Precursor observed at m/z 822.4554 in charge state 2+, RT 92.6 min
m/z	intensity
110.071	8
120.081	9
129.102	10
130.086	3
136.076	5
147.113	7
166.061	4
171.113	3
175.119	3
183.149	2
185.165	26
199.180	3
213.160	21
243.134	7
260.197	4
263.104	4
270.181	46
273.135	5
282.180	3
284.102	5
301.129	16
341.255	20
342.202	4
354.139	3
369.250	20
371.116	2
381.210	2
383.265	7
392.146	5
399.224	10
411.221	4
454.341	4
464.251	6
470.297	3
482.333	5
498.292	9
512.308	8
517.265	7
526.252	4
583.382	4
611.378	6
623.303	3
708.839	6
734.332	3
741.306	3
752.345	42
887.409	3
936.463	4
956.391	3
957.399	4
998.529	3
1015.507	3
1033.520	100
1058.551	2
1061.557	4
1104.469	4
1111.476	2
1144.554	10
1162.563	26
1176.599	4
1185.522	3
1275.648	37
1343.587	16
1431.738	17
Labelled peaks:
  147.11 y1 +K
  411.22 y3 +YT
  526.25 y4 +D
  752.35 y6 +PE
  936.46 y8 +LA
  1033.52 y9 +P
  517.27 y9^2+
  1162.56 y10 +E
  1275.65 y11 +L
  1431.74 y13 +GV
  213.16 b2 +VI
  270.18 b3 +G
  369.25 b4 +V
  482.33 b5 +L
  611.38 b6 +E
  129.10 y1-H2O
  130.09 y1-NH3
  734.33 y6-H2O
  1015.51 y9-H2O
  1144.55 y10-H2O
  185.17 a2
  341.26 a4
  454.34 a5
  583.38 a6
  171.11 internal IG
  243.13 internal LE
  282.18 internal PLA
  342.20 internal VLE
  383.27 internal IGVL
  399.22 internal GVLE
  623.30 internal PLAPED
  136.08 imm(Y)
Assignment: VIGVLEPLAPEDYTK
Assignment confidence: 99%
Molecular formula: C76H122N16O24 | Calculated monoisotopic mass: 1642.8818 Da | Mass error: +8.8 ppm | Explained intensity: 75% | Bond coverage: 10 of 14 | Source protein: Elongation factor G, mitochondrial (Gfm1, Q07803) | Location: 552-566 | Taxon: Rattus norvegicus

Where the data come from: The sample comes from Rattus norvegicus. Experimental condition: strain: BXH6 recombinant inbred; material: liver; genotype: wild type. The enzyme used for digestion was trypsin. Acquired on Orbitrap Exploris 480 with HCD.